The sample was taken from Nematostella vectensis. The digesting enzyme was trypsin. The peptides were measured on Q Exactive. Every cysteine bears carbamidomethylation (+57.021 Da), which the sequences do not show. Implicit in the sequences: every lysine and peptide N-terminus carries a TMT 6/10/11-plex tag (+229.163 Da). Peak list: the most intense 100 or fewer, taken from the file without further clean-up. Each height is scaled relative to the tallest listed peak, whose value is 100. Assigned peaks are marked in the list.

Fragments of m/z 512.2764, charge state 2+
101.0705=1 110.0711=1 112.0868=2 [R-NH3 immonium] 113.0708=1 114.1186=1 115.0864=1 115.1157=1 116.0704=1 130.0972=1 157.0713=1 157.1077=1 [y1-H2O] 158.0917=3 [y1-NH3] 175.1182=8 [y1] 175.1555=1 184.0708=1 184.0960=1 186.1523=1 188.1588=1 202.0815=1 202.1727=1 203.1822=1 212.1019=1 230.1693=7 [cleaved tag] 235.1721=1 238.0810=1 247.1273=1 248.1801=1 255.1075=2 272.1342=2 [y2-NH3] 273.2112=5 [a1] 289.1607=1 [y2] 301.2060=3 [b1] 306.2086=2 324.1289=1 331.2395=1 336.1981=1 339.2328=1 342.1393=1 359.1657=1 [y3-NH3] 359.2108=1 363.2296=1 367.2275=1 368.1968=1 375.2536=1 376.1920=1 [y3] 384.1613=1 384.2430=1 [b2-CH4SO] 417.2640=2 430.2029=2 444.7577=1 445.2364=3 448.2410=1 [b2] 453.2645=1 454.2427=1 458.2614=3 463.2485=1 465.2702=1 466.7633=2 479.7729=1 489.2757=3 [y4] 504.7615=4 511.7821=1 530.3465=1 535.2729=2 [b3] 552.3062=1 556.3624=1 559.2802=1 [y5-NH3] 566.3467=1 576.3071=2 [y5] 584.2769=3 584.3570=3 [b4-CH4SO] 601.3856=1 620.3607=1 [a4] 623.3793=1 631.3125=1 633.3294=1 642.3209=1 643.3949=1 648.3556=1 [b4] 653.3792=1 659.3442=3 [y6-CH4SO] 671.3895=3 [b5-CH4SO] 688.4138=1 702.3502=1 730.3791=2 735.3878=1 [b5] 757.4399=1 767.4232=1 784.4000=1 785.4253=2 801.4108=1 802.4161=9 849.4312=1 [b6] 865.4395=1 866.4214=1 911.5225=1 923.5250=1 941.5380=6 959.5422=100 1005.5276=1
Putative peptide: AM(ox)SLSNR (confidence 0.90)
Modified residues: oxidation on M2 | Formula: C38[13C]4H75N12[15N]O14S | Cleavages seen: 6 of 6 | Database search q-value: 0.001 | Measured neutral mass: 1022.538 Da | Order not shown by the fragments: none